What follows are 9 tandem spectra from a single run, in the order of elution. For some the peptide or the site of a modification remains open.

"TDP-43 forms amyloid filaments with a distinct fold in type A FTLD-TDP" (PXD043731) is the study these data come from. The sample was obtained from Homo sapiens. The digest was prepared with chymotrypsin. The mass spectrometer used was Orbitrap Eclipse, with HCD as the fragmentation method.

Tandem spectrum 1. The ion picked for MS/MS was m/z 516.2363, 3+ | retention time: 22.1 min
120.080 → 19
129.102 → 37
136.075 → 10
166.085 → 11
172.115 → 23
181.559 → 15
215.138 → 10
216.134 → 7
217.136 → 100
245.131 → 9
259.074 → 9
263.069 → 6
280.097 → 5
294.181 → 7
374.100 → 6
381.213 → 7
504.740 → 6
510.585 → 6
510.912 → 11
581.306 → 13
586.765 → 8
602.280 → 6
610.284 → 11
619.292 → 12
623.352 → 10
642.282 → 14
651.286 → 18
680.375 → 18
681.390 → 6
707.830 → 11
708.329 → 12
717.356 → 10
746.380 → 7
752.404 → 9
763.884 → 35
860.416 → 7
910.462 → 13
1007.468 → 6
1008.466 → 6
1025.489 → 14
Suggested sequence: MIEM[Oxidation]DGTENKSKF at M+1
Posterior probability: 99%
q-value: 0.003
Organism: Homo sapiens
Fragment assignments: a2 (217.136) | immonium F (120.080) | y11++ (651.286) | y9 (1025.489) | y11-H2O++ (642.282) | y8 (910.462) | y12++ iso1 (708.329) | y11-CH4SO++ (619.292) | y1 (166.085) | y12++ (707.830) | y5 (623.352) | b2 (245.131) | y10++ (586.765) | y3 (381.213) | int. KS (216.134) | y2 (294.181) | int. M[Oxidation]D (263.069) | y9-NH3++ (504.740) | y9-NH3 (1008.466) | y9-H2O (1007.468)

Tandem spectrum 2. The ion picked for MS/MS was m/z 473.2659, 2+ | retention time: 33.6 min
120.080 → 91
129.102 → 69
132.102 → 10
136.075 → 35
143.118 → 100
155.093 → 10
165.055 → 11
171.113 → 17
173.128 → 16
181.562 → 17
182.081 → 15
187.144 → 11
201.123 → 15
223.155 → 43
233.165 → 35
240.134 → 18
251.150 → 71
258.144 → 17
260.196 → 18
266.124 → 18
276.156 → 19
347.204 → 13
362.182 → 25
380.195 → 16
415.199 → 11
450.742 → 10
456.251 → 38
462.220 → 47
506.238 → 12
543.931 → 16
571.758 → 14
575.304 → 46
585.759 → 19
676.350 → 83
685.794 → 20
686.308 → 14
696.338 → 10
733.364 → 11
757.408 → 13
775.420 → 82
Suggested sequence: GIVTIGEEK
Posterior probability: 99%
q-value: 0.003
Organism: Homo sapiens
Fragment assignments: a2 (143.118) | y6 (676.350) | y7 (775.420) | y1-H2O (129.102) | y4 (462.220) | y5 (575.304) | y2 (276.156) | b2 (171.113) | y2-H2O (258.144) | y7-H2O (757.408)

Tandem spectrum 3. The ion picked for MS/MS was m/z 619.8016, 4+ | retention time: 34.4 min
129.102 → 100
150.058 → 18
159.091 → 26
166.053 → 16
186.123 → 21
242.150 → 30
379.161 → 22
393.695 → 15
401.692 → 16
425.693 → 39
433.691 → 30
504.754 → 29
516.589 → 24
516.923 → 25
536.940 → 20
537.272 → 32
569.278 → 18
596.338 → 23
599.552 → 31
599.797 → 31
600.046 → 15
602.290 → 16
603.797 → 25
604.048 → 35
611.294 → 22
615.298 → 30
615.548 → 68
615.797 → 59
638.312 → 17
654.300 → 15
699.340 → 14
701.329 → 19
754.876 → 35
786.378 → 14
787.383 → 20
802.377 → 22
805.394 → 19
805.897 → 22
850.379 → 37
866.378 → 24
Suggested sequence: QDIKKPAEDEWGKTPDAM[Oxidation]KAAM
Posterior probability: 40%
Lower-ranked matches: QDIKKPAEDEWGKTPDAMKAAM[Oxidation], probability 15%
Positional isomers that this scan does not fully resolve.
Fragment assignments under the best match: parent-NH3++++ (615.548) | parent-NH3++++ iso1 (615.797) | y8++ (425.693) | y8 (850.379) | b13-NH3++ (754.876) | parent-H2O++++ (615.298) | b9-NH3++ (504.754) | immonium W (159.091) | b5-NH3 (596.338) | b14-NH3++ iso1 (805.897) | b14-NH3++ (805.394) | y1 (150.058) | b10-NH3++ (569.278) | y8-CH4SO++ (393.695) | b12++ (699.340) | y8-CH4SO (786.378)

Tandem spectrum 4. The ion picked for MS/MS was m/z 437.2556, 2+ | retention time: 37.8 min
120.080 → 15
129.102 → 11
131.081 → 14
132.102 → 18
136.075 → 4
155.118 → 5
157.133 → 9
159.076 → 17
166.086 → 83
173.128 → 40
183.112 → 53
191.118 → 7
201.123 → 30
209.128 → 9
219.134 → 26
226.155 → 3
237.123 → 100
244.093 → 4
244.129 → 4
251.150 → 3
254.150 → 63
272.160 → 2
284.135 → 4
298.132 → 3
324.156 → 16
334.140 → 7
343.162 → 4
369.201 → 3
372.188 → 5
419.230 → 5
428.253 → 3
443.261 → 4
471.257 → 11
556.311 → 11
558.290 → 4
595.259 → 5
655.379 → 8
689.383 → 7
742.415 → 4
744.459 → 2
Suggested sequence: ALKDGAVSL
Posterior probability: 95%
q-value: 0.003
Organism: Homo sapiens
Fragment assignments: y2-H2O (201.123) | y2 (219.134) | y1 (132.102) | b6 (556.311) | a2 (157.133) | b7 (655.379) | y7 (689.383) | b8 (742.415) | b4 (428.253)

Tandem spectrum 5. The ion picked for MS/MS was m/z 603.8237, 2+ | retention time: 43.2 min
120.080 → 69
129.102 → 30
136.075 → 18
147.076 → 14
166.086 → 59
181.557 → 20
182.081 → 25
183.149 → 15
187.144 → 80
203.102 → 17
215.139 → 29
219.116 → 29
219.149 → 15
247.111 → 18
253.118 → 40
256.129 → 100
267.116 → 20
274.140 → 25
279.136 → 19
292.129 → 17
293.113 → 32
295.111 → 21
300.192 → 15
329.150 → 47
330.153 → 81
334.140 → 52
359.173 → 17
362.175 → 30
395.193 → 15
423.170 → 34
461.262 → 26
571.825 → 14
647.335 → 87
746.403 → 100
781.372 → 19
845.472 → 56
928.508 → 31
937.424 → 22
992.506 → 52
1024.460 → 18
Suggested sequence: TLM[Oxidation]VVGESGLGK
Posterior probability: 90%
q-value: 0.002
Fragment assignments: y8 (746.403) | y7 (647.335) | a2 (187.144) | y9 (845.472) | y10 (992.506) | y10-CH4SO (928.508) | y1-H2O (129.102) | b3 (362.175) | b2 (215.139) | y3-NH3 (300.192) | parent-CH4SO++ (571.825)

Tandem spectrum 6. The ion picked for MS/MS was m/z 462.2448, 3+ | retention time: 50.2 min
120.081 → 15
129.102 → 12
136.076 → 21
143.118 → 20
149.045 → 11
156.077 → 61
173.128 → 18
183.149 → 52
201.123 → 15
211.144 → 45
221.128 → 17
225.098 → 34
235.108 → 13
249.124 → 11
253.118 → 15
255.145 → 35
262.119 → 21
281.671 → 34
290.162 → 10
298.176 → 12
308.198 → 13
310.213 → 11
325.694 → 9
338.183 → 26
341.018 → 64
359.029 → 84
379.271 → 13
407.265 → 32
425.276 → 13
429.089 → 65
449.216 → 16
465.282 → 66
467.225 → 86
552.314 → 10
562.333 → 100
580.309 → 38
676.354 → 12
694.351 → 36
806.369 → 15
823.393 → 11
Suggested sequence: HSIELNEPPLVH
Posterior probability: 99%
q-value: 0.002
Organism: Homo sapiens
Fragment assignments: y5 (562.333) | b4 (467.225) | y4 (465.282) | y1 (156.077) | int. PL-CO (183.149) | int. PL (211.144) | b5 (580.309) | b6 (694.351) | y2 (255.145) | b2 (225.098) | y5++ (281.671) | int. PPLV (407.265) | b3 (338.183) | int. SI-CO (173.128) | b4-H2O (449.216) | b7-NH3 (806.369) | int. SI (201.123) | int. PPL (308.198) | int. PLV (310.213) | b7 (823.393) | a5 (552.314)

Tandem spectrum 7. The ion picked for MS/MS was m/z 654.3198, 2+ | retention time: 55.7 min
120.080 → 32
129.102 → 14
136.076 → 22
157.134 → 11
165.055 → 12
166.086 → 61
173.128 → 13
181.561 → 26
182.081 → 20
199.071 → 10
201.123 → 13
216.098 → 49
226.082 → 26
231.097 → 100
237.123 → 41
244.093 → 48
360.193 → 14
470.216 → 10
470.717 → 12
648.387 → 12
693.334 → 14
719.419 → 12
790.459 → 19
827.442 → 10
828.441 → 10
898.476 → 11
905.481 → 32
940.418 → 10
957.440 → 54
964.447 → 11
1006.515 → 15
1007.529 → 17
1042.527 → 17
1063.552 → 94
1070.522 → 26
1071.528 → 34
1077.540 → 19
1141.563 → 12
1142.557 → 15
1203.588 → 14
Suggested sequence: NEGTDAARAAIAF at M+1
Posterior probability: 90%
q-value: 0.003
Organism: Homo sapiens
Fragment assignments: y11 (1063.552) | y1 (166.086) | b10 (957.440) | a2 (216.098) | b2 (244.093) | y2 (237.123) | b11 iso1 (1071.528) | immonium F (120.080) | y9 (905.481) | b2-H2O (226.082) | b11 (1070.522) | y8 (790.459) | a11 (1042.527) | b12 iso1 (1142.557) | y7 (719.419) | b12 (1141.563) | b10-H2O++ iso1 (470.717) | y6 (648.387) | b10-NH3 (940.418) | b10-H2O++ (470.216)

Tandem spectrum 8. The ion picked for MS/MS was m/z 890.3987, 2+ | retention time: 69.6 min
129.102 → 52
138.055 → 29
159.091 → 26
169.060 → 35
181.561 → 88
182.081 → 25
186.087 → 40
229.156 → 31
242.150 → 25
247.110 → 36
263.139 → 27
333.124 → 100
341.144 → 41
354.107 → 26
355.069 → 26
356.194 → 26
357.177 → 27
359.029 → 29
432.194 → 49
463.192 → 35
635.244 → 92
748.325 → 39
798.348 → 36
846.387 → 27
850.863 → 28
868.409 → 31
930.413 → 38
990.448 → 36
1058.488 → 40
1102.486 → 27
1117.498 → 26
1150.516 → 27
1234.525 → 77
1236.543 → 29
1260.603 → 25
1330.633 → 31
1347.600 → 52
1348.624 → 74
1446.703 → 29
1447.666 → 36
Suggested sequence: GQM[Oxidation]VIDEELLGDGHSY at M+1
Posterior probability: 99%
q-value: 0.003
Organism: Homo sapiens
Fragment assignments: b3 (333.124) | y6 (635.244) | y11 (1234.525) | y12 (1347.600) | b4 (432.194) | b2 (186.087) | y7 (748.325) | y9 (990.448) | b2-NH3 (169.060) | y4 (463.192) | y13 (1446.703) | y1 (182.081)

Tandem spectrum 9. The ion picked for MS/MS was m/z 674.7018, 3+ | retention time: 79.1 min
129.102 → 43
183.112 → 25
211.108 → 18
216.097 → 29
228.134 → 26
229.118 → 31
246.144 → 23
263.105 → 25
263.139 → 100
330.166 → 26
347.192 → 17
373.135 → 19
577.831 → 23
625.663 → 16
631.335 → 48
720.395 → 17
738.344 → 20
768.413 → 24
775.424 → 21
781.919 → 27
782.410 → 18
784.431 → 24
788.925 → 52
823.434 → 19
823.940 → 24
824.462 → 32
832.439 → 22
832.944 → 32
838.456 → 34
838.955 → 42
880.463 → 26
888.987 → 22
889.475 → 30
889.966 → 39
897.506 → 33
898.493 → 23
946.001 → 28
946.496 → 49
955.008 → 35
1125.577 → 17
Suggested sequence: LNEQ[Deamidated]VKAIKELGDHVTNL
Posterior probability: 75%
Lower-ranked matches: LN[Deamidated]EQVKAIKELGDHVTNL, probability 15%
Positional isomers that this scan does not fully resolve.
Organism: Homo sapiens
Fragment assignments under the best match: b14++ (788.925) | y17-NH3++ (946.496) | b15++ iso1 (838.955) | y17++ (955.008) | b15++ (838.456) | b8 (897.506) | y15-H2O++ (824.462) | y2-NH3 (229.118) | y16-NH3++ (889.475) | int. TN (216.097) | b17++ (946.001) | b8-NH3 (880.463) | b2 (228.134) | y3-NH3 (330.166) | b7 (784.431) | y2 (246.144) | b10++ (577.831) | b16++ (888.987) | y7-NH3 (738.344) | int. NEQ[Deamidated] (373.135) | b2-NH3 (211.108) | b13++ (720.395) | y3 (347.192) | y10 (1125.577)